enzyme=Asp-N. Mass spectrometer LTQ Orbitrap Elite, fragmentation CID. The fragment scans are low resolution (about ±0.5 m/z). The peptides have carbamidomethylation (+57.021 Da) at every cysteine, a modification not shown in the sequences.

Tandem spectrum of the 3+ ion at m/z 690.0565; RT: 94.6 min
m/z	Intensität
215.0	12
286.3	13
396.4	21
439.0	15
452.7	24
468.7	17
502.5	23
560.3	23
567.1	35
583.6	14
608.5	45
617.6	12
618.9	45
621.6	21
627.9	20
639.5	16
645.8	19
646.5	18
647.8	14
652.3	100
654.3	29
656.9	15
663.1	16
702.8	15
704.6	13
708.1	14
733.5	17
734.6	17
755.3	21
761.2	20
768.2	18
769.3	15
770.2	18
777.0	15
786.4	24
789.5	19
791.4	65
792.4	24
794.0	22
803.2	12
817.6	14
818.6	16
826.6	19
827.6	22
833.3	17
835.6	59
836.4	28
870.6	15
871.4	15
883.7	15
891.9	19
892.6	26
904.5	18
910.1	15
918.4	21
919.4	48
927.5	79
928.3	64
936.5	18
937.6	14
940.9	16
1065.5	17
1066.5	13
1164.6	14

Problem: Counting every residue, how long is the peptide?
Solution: 18 residues long.

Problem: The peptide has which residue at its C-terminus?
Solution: The residue is leucine or isoleucine (L/I).

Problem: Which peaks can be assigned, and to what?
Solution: y5+ = 560.3; y8+ +TFK = 936.5; y9+ +E = 1065.5; y10+ +V = 1164.6; y11++ +I = 639.5; y12++ +H = 708.1; y13++ +R = 786.4; y15++ +LV = 891.9; y16++ +A = 927.5; y16+++ = 618.9; b2+ +DV = 215.0; b3+ +A = 286.3; b6+ +LVR = 654.3; b7+ +H = 791.4; b7++ = 396.4; b8+ +I = 904.5; b8++ = 452.7; b9++ +V = 502.5; b10++ +E = 567.1; b11++ +T = 617.6; b13++ +FK = 755.3; b16++ +KNE = 940.9; b11-H2O++ = 608.5; y7+ or y14++ = 835.6; b7+ isotope = 792.4; y9+ isotope = 1066.5

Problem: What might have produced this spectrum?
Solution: DVALVRHIVETFKKNEGL - 0.99

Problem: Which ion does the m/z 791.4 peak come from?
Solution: The annotation at m/z 791.4 is b7+, which stands for the first 7 residues (DVALVRH), charge 1+.

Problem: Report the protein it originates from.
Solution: Iron-sulfur cluster biogenesis chaperone, mitochondrial (ssc1, P22774), residues 276 to 293.

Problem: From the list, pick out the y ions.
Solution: y5, y8, y9, y10, y11, y12, y13, y15 and y16.